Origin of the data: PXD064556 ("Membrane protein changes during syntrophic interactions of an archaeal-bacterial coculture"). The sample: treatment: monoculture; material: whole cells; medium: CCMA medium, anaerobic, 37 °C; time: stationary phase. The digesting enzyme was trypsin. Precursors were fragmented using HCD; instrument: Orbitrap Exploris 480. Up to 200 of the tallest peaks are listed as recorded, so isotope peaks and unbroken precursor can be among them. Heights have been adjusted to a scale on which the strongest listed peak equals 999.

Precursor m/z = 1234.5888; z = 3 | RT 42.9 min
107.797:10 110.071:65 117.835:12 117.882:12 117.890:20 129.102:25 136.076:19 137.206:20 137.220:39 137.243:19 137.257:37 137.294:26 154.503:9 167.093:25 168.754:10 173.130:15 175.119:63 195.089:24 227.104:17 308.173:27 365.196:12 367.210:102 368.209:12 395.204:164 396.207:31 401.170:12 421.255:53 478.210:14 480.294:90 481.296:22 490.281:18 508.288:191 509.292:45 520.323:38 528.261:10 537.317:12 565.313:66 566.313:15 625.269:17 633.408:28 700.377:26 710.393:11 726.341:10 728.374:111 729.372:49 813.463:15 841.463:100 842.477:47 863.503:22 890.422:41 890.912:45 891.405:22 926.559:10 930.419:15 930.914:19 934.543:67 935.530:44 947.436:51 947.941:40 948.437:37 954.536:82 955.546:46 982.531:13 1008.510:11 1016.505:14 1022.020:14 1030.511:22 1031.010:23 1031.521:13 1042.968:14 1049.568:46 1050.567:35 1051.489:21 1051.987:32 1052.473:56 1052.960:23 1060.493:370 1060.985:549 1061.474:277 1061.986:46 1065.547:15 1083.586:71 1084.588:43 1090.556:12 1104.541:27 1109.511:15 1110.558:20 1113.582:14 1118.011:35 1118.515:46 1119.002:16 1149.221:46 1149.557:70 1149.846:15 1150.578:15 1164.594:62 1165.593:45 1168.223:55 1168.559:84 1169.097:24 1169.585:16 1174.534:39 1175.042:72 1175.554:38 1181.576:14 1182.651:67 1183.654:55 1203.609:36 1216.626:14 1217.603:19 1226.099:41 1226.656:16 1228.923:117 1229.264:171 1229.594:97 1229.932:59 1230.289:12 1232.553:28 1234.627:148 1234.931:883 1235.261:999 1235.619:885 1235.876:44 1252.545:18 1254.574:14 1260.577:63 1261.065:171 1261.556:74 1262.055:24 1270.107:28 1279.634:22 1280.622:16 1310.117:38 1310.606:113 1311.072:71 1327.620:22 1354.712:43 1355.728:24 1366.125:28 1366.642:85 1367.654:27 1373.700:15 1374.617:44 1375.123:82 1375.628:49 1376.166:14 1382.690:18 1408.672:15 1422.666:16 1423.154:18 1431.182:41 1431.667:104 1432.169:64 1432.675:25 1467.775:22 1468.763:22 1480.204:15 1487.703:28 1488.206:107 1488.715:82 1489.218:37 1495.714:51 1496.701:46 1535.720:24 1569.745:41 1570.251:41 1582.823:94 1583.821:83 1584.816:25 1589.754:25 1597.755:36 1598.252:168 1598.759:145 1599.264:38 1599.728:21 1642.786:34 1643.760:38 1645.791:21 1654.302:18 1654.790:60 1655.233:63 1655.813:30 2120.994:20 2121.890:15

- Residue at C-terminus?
  R, that is, arginine.

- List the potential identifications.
  SLGHLGYLLEVGDIDPENHFESDDDATEIVFVR
Certainty: 90%

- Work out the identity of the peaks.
  m/z 175.119: y1
m/z 421.255: y3
m/z 520.323: y4
m/z 633.408: y5
m/z 863.503: y7
m/z 934.543: y8
m/z 1049.568: y9
m/z 1164.594: y10
m/z 1279.634: y11
m/z 1366.642: y12
m/z 1495.714: y13
m/z 1642.786: y14
m/z 890.422: y15^2+
m/z 947.436: y16^2+
m/z 1060.493: y18^2+
m/z 1118.011: y19^2+
m/z 1174.534: y20^2+
m/z 1260.577: y22^2+
m/z 1310.117: y23^2+
m/z 1374.617: y24^2+
m/z 1431.182: y25^2+
m/z 1487.703: y26^2+
m/z 1597.755: y28^2+
m/z 1654.302: y29^2+
m/z 395.204: b4
m/z 508.288: b5
m/z 565.313: b6
m/z 728.374: b7
m/z 841.463: b8
m/z 954.536: b9
m/z 1083.586: b10
m/z 1182.651: b11
m/z 1354.712: b13
m/z 1467.775: b14
m/z 1582.823: b15
m/z 1030.511: b19^2+
m/z 1051.489: y18-H2O^2+
m/z 1051.987: y18-NH3^2+
m/z 1366.125: y24-NH3^2+
m/z 1422.666: y25-NH3^2+
m/z 1645.791: y29-NH3^2+
m/z 490.281: b5-H2O
m/z 1261.065: b23-NH3^2+
m/z 173.130: a2
m/z 367.210: a4
m/z 480.294: a5
m/z 537.317: a6
m/z 700.377: a7
m/z 813.463: a8
m/z 1228.923: precursor-NH3^3+
m/z 167.093: int(GH-CO)
m/z 195.089: int(GH)
m/z 227.104: int(PE)
m/z 308.173: int(LGH)
m/z 365.196: int(GHLG)
m/z 401.170: int(EVGD)
m/z 478.210: int(PENH)
m/z 110.071: imm(H)
m/z 136.076: imm(Y)
m/z 396.207: b4 iso1
m/z 481.296: a5 iso1
m/z 509.292: b5 iso1
m/z 566.313: b6 iso1
m/z 729.372: b7 iso1
m/z 947.941: y16^2+ iso1
m/z 948.437: y16^2+ iso2
m/z 955.546: b9 iso1
m/z 1031.010: b19^2+ iso1
m/z 1050.567: y9 iso1
m/z 1084.588: b10 iso1
m/z 1118.515: y19^2+ iso1
m/z 1165.593: y10 iso1
m/z 1175.042: y20^2+ iso1
m/z 1183.654: b11 iso1
m/z 1229.264: precursor-NH3^3+ iso1
m/z 1229.594: precursor-NH3^3+ iso2
m/z 1229.932: precursor-NH3^3+ iso3
m/z 1367.654: y12 iso1
m/z 1375.123: y24^2+ iso1
m/z 1375.628: y24^2+ iso2
m/z 1583.821: b15 iso1
m/z 1584.816: b15 iso2
m/z 1654.790: y29^2+ iso1

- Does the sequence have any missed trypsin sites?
  Count: 0.

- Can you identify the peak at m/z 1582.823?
  The signal at m/z 1582.823 corresponds to b15, namely the first 15 residues (SLGHLGYLLEVGDID), charge 1+.